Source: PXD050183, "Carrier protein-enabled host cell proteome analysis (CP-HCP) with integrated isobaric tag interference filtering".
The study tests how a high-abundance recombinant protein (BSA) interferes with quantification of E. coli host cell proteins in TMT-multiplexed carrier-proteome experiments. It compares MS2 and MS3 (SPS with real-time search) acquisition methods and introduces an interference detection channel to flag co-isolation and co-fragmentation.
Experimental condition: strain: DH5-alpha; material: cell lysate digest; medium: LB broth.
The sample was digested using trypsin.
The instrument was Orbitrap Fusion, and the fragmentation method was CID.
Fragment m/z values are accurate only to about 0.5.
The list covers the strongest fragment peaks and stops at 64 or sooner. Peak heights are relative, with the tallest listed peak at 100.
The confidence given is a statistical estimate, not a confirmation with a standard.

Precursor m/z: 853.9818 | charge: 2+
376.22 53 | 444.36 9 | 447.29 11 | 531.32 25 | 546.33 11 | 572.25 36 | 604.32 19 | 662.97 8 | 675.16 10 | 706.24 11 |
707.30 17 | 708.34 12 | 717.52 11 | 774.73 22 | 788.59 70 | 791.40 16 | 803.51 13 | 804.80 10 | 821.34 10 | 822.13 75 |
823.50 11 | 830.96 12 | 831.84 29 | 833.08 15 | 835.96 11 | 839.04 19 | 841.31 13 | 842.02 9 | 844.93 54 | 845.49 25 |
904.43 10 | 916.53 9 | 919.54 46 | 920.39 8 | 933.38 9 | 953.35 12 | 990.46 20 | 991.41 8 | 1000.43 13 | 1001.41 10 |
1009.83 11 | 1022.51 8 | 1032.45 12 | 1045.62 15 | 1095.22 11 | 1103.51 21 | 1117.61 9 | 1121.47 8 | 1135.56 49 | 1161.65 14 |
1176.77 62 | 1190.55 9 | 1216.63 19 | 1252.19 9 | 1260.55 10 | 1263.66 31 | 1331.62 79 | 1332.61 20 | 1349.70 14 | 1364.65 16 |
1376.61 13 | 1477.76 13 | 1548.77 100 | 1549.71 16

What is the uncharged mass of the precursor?
M = (m/z − 1.00728) × 2 = 1705.949 Da.

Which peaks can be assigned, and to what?
- 376.22: y1
- 572.25: b3
- 604.32: y3
- 717.52: y4
- 788.59: y5
- 844.93: precursor-18^2+
- 919.54: y6
- 920.39: y6 M+1
- 990.46: b7
- 991.41: b7 M+1
- 1103.51: b8
- 1117.61: y8-18
- 1135.56: y8
- 1216.63: b9
- 1331.62: b10
- 1332.61: b10 M+1
- 1364.65: y10

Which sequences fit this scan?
{"(tmt)-LNDTDMAIIDK(tmt)": 0.99}

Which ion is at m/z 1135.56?
The peak at m/z 1135.56 comes from y8, that is, the last 8 residues (TDMAIIDK), charge 1+.

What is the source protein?
Ribose-phosphate pyrophosphokinase (prs, P0A719), residues 184 to 194.

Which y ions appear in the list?
y1, y3, y4, y5, y6, y8 and y10.

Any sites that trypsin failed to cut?
Missed sites: 0.